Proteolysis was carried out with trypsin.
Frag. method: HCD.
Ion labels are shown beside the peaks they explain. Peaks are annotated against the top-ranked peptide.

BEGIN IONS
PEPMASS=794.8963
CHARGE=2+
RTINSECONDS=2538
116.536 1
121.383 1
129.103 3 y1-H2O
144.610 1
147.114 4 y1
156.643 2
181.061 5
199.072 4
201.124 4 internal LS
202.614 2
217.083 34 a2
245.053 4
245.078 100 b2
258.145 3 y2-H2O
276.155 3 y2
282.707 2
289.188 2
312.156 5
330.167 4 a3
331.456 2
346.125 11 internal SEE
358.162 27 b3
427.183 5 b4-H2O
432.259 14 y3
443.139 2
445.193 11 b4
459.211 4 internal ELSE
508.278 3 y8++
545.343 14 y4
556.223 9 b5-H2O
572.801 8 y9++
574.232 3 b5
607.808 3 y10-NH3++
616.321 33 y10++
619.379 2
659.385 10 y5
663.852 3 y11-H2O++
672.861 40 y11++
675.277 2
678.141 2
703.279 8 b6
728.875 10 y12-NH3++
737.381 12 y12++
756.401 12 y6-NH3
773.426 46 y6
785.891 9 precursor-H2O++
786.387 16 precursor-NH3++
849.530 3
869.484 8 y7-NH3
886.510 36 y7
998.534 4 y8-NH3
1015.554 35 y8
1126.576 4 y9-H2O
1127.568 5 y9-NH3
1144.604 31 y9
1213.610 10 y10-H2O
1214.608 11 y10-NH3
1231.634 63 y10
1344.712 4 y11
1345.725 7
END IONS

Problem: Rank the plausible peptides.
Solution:
  DELSEEINNLREK (prob. 0.99)

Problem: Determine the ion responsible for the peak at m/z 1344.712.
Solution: The peak at m/z 1344.712 is the ion y11, which here means the last 11 residues (LSEEINNLREK), charge 1+.

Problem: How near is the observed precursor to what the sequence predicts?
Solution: Error +2.5 ppm vs. calculated m/z 794.8943.

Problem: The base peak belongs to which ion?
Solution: The signal at m/z 245.078 corresponds to b2, namely the first 2 residues (DE), charge 1+.

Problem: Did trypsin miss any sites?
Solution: 1 missed: after R11.